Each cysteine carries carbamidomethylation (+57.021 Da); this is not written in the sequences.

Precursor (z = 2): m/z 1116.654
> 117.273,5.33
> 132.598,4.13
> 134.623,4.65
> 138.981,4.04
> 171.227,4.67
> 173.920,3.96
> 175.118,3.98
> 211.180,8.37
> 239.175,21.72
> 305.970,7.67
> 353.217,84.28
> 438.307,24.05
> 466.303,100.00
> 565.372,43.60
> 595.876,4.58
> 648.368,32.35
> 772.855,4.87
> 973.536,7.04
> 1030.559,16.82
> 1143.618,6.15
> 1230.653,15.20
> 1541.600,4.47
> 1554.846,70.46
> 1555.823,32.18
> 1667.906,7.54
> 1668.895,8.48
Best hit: [Delta:H(2)C(2)]-VLNLVLPNLSLGPIDSSVLSR (prob. 90%)
Matched intensity: 85%
Cleavages seen: 11 of 20
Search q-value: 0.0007
Protein match: Monoglyceride lipase (MGLL, Q99685)
Location: 166-186
Observed mass: 2231.293 Da
Order not shown by the fragments: V1-L2, P7-L9, P13-D15, S16-S20
Fragment ions: y1 (175.12); a2 (211.18); b2 (239.18); b3 (353.22); a4 (438.31); b4 (466.30); b5 (565.37); y6 (648.37); y9 (973.54); y10 (1030.56); y11 (1143.62); y12 (1230.65); y15 (1554.85); y16 (1667.91); y16 M+1 (1668.90)

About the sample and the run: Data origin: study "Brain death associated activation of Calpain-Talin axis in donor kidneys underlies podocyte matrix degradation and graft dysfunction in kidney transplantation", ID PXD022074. The specimen is from Homo sapiens. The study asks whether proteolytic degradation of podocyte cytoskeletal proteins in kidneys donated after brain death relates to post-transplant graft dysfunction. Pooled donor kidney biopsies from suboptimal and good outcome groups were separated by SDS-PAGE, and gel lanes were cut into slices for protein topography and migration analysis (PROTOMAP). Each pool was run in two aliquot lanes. Recorded for this sample: run type: fraction series; material: kidney cortex biopsy, pooled; fraction: gel slice 17. Digestion enzyme: trypsin. Instrument | Q Exactive HF.